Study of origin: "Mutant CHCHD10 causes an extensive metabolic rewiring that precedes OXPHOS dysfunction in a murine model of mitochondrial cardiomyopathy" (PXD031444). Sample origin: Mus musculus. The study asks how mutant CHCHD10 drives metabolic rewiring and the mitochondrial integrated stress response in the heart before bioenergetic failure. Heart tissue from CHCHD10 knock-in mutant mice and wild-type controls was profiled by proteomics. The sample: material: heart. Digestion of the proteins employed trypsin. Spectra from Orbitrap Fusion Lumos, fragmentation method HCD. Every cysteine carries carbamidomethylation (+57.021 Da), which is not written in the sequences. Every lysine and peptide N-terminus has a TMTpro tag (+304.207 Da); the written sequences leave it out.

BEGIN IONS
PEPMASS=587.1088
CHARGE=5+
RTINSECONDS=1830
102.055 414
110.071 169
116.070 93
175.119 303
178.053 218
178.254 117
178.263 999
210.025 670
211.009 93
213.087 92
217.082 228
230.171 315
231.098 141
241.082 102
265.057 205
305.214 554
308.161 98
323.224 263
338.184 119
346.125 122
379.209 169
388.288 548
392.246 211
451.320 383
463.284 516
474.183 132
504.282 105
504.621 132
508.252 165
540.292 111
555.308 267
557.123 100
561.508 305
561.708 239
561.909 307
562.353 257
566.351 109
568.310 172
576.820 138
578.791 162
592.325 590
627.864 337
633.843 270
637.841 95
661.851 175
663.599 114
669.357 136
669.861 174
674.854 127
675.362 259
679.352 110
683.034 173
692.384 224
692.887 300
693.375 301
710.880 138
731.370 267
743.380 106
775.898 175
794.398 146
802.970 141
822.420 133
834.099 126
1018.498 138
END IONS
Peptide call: SAETEKEM(+15.99)ANM(+15.99)KEEFGR
Estimated confidence: confident, 99%
PTMs: oxidation on M8 and oxidation on M11
Mass error: +4.8 ppm
Bond coverage: 10 of 16
Protein's organism: Mus musculus
Neutral mass: 2930.508 Da
Residues the ladder does not order: M8-E13, F15-G16
Fragment matches: y1+ +R at 175.12, y3+ +FG at 379.21, y4+ +E at 508.25, b1+ +S at 392.25, b2+ +A at 463.28, b3+ +E at 592.33, b4+ +T at 693.38, b5+ +E at 822.42, b6++ +K at 627.86, b7++ +E at 692.38, b4-H2O+ at 675.36, imm. E at 102.06, tag ion at 305.21, b7++ 13C at 692.89